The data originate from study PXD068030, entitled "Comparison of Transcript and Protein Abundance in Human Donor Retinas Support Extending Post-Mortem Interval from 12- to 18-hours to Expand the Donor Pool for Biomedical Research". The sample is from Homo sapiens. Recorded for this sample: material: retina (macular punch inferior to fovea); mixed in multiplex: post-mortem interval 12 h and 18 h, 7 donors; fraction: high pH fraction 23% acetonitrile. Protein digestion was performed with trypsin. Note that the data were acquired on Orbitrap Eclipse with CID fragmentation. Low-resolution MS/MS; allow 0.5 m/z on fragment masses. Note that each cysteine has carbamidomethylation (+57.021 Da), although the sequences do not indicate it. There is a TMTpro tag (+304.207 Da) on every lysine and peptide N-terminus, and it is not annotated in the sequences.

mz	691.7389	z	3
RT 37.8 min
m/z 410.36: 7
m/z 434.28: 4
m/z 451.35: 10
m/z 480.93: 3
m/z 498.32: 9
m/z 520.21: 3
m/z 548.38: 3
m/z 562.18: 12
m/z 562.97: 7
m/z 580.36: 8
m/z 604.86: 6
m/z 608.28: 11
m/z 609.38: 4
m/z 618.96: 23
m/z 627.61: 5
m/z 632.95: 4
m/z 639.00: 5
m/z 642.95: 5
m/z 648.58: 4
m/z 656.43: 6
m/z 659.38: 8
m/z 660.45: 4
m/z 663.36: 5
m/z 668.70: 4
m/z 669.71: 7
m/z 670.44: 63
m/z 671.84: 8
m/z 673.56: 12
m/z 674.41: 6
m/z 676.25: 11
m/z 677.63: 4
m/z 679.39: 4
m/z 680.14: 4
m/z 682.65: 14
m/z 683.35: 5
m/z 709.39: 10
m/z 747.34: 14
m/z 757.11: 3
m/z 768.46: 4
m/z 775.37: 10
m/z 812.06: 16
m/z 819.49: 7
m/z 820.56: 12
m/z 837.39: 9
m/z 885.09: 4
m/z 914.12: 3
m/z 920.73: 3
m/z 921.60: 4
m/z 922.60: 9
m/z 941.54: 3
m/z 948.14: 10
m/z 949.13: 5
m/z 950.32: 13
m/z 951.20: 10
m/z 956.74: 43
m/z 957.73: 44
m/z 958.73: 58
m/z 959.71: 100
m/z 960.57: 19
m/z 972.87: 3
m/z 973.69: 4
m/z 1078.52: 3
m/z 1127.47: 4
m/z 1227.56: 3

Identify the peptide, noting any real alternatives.
1. EKEQLQEEK (prob. 0.99)

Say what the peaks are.
451.35  y1
498.32  b3²⁺
562.18  b4²⁺
580.36  y2
618.96  b5²⁺
709.39  y3
747.34  b7²⁺
812.06  b8²⁺
820.56  y8²⁺
837.39  y4
1078.52  y6